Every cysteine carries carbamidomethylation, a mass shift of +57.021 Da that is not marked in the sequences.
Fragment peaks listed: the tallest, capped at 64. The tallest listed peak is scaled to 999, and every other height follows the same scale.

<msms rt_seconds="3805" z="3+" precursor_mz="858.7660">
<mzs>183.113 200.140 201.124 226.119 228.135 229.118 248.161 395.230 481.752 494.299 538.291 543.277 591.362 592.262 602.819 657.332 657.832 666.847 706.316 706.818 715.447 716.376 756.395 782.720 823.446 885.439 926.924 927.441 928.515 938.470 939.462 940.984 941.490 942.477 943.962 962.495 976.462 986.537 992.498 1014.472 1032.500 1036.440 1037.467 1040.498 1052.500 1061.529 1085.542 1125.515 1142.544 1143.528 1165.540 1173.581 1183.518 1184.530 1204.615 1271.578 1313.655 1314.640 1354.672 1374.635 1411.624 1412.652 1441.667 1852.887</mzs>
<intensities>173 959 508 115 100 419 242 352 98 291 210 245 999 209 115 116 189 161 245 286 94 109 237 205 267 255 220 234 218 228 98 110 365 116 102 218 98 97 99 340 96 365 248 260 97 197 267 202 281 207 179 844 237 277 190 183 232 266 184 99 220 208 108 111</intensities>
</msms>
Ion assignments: 248.161 -> y2 +TK, 395.230 -> y3 +F, 494.299 -> y4 +V, 756.395 -> y6 +FD, 885.439 -> y7 +E, 1014.472 -> y8 +E, 1142.544 -> y9 +Q, 1271.578 -> y10 +E, 992.498 -> y17(2+), 1173.581 -> y20(2+) +PQH, 782.720 -> y20(3+), 228.135 -> b2 +NL, 716.376 -> b13(2+), 1040.498 -> b18(2+), 1125.515 -> y9-NH3, 200.140 -> a2, 538.291 -> internal HRFP
Interpretation: NLPQHRFPAAGLEQEEFDVFTK selected as M+1
How sure: 0.90
PTMs: none
Calculated mass: 2572.2710 Da
Source protein: BMP-2-inducible protein kinase (BMP2K, Q9NSY1)
Neutral mass: 2573.276 Da (M+1 peak)
Order not fixed by the main ion series: N1-L2, P3-H5, R6-L12, F17-D18, T21-K22

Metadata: The sample comes from Homo sapiens. The enzyme used for digestion was trypsin. The spectra were recorded with HCD fragmentation.